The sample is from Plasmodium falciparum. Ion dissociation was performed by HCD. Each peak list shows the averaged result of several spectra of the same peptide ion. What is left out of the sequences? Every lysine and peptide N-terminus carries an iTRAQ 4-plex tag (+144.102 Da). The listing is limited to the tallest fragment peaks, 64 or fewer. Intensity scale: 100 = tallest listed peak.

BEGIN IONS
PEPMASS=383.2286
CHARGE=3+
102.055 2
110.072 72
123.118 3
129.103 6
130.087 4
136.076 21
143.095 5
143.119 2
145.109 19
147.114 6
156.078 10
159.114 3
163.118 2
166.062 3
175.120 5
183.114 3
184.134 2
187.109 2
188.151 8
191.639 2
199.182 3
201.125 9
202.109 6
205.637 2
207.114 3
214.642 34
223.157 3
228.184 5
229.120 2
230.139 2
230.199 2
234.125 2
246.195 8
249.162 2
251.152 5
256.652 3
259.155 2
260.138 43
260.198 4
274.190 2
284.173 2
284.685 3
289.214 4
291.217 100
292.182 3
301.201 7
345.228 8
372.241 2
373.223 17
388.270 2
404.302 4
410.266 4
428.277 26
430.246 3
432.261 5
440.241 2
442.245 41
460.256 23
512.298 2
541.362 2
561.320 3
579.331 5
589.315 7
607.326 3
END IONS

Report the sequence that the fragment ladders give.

Precursor m/z 383.2286, charge 3+, neutral mass 1146.664 Da.

Series: y; read from: C-terminus; start: water plus a proton (19.018):
y1 291.217: +272.199 = K(+144.10)
y2 428.277: +137.060 = H
y3 541.362: +113.085 = L/I
From: last y ion; to: whole peptide (MH+); difference: 606.31 = a stretch of undetermined residues

b series | from N-terminus | start H+ (1.007):
b1 260.138: +259.131 = D with the terminal +144.10
b2 373.223: +113.085 = L/I
b3 460.256: +87.033 = S
b4 607.326: +147.070 = F
From the last b ion up to MH+ less water: 522.33 = a stretch of undetermined residues

The match is the peptide DISFLHK. Its calculated mass is 1146.664 Da. These steps cannot tell L from I.

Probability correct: 0.99
Assignments: 110.072 (immonium H); 145.109 (intact tag); 183.114 (int(IS-H2O)); 201.125 (int(IS)); 214.642 (y2(2+)); 223.157 (int(LH-CO)); 251.152 (int(LH)); 259.155 (y5(3+)); 260.138 (b1); 274.190 (y1-NH3); 291.217 (y1); 345.228 (a2); 373.223 (b2); 410.266 (y2-H2O); 428.277 (y2); 432.261 (a3); 442.245 (b3-H2O); 460.256 (b3); 541.362 (y3); 579.331 (a4); 589.315 (b4-H2O); 607.326 (b4)